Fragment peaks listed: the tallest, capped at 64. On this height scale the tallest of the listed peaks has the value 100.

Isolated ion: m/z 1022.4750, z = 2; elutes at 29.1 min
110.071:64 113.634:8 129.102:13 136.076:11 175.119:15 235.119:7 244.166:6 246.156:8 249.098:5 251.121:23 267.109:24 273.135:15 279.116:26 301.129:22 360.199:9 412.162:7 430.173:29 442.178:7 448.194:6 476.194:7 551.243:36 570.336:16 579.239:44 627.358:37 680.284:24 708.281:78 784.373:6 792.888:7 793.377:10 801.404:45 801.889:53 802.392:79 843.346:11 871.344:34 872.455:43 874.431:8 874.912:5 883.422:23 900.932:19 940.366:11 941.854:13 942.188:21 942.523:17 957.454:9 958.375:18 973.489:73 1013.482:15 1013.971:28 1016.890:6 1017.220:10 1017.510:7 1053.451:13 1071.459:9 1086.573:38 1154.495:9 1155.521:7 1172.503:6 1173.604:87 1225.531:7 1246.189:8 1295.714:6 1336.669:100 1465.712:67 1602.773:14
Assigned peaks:
175.119 → y1 +R
246.156 → y2 +A
360.199 → y3 +N
570.336 → y5 +PL
627.358 → y6 +G
801.404 → y7 +C[Propionamide]
973.489 → y9 +TA
1086.573 → y10 +L
1173.604 → y11 +S
1336.669 → y12 +Y
1465.712 → y13 +E
1602.773 → y14 +H
801.889 → y14^2
883.422 → y15^2 +Y
279.116 → b2 +MF
442.178 → b3 +Y
579.239 → b4 +H
708.281 → b5 +E
871.344 → b6 +Y
958.375 → b7 +S
1071.459 → b8 +L
1172.503 → b9 +T
784.373 → y7-NH3
792.888 → y14-H2O^2
793.377 → y14-NH3^2
874.912 → y15-NH3^2
940.366 → b7-H2O
1053.451 → b8-H2O
1154.495 → b9-H2O
1225.531 → b10-H2O
251.121 → a2
551.243 → a4
680.284 → a5
843.346 → a6
249.098 → internal HE-H2O
267.109 → internal HE
273.135 → internal YH-CO
301.129 → internal YH
412.162 → internal YHE-H2O
430.173 → internal YHE
110.071 → H immonium
136.076 → Y immonium
802.392 → y14^2 isotope
Leading candidate: MFYHEYSLTAC[Propionamide]GPLNAR
ID confidence: highly likely
PTMs: propionamide on C11
Chemical formula: C91H134N24O26S2
Explained intensity: 82%
Cleavages seen: 14 of 16
From protein: Enolase C-terminal domain-containing protein (Amuc_1816, B2UN23)
Position in protein: 1-17
Neutral mass: 2042.935 Da

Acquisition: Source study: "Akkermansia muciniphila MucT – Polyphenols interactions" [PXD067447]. Taxon: Akkermansia muciniphila ATCC BAA-835. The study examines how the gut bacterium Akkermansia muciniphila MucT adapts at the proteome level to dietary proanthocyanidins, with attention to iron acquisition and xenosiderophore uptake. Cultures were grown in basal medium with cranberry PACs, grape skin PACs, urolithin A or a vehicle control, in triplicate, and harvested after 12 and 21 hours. The sample: strain: MucT (ATCC BAA-835); material: cells; medium: basal medium; treatment: vehicle control; time: 21 h. Digested with trypsin. Mass spectrometer Orbitrap Exploris 480, fragmentation HCD.